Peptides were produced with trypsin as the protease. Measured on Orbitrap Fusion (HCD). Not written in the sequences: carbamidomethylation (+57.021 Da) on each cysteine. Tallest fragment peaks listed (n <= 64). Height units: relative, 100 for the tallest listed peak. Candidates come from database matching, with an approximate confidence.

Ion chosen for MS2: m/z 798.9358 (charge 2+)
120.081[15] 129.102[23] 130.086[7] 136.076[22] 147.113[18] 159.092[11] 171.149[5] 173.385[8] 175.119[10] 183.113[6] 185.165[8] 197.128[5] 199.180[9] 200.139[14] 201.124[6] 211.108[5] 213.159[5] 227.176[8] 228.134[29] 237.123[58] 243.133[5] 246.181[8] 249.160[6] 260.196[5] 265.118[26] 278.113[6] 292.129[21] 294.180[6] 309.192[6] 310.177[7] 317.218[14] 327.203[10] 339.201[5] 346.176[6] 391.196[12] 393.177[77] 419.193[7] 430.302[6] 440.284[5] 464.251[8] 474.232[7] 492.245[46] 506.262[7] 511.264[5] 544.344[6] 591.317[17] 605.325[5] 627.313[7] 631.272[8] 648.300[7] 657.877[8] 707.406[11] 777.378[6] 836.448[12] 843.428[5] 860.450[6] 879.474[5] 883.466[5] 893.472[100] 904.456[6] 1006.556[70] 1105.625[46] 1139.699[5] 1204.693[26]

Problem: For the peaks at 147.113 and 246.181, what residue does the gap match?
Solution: The observed gap, 99.068, agrees with the residue mass of valine (V), 99.068.

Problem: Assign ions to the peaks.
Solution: 147.113 y1 +K | 246.181 y2 +V | 317.218 y3 +A | 430.302 y4 +L | 544.344 y5 +N | 707.406 y6 +Y | 836.448 y7 +E | 893.472 y8 +G | 1006.556 y9 +L | 1105.625 y10 +V | 1204.693 y11 +V | 265.118 b2 +TY | 393.177 b3 +Q | 492.245 b4 +V | 591.317 b5 +V | 129.102 y1-H2O | 130.086 y1-NH3 | 657.877 y12-H2O 2+ | 474.232 b4-H2O | 237.123 a2 | 464.251 a4 | 185.165 internal VL-CO | 200.139 internal QV-CO | 213.159 internal VL | 228.134 internal QV | 278.113 internal YN | 292.129 internal YQ | 327.203 internal QVV | 391.196 internal YQV | 440.284 internal QVVL | 136.076 immonium Y

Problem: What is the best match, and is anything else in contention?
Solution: {"TYQVVLGEYNLAVK": "99%"}

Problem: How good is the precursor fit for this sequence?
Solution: The calculated m/z equals 798.9352; accordingly, the error equals +0.7 ppm.

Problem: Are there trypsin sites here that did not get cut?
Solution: There are none.